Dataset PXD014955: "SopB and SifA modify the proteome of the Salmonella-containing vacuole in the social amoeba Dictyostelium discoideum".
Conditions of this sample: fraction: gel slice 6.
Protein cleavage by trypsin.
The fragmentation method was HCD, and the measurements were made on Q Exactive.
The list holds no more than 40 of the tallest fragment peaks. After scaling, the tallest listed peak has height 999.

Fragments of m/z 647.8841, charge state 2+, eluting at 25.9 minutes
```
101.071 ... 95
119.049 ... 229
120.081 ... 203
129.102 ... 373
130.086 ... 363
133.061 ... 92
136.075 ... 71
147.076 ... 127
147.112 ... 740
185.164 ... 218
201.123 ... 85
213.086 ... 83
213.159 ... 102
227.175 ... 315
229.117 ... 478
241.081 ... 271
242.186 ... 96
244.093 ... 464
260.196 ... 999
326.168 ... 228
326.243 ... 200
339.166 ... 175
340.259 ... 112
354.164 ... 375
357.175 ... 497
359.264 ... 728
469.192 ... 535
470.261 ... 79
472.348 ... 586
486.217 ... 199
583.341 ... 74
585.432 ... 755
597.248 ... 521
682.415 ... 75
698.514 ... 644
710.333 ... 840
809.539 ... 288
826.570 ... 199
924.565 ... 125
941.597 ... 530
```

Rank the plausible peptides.
[Gln->pyro-Glu]-QEIDQLLLVLK
Chance of being right: 99%

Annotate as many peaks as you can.
y1+ 147.11; y2+ 260.20; y3+ 359.26; y4+ 472.35; y5+ 585.43; y6+ 698.51; y7+ 826.57; y8+ 941.60; b2+ 241.08; b3+ 354.16; b4+ 469.19; b5+ 597.25; b6+ 710.33; y1-H2O+ 129.10; y1-NH3+ 130.09; y2-H2O+ 242.19; y7-NH3+ 809.54; y8-NH3+ 924.57; a2+ 213.09; a3+ 326.17; internal-LV-CO 185.16; internal-ID-CO 201.12; internal-LV 213.16; internal-LL 227.18; internal-ID 229.12; internal-DQ 244.09; internal-LLV 326.24; internal-LLL 340.26; internal-IDQ 357.18; internal-IDQL 470.26; internal-EIDQ 486.22; Q immonium 101.07

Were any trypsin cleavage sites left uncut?
Zero.

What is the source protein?
Probable acetylornithine aminotransferase, mitochondrial (argD, Q55DT8, Dictyostelium discoideum), residues 432 to 442.

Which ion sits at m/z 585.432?
The identity of the m/z 585.432 peak is y5+: the last 5 residues (LLVLK), charge 1+.

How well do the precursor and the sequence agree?
The error is -0.6 ppm relative to the theoretical m/z of 647.8845.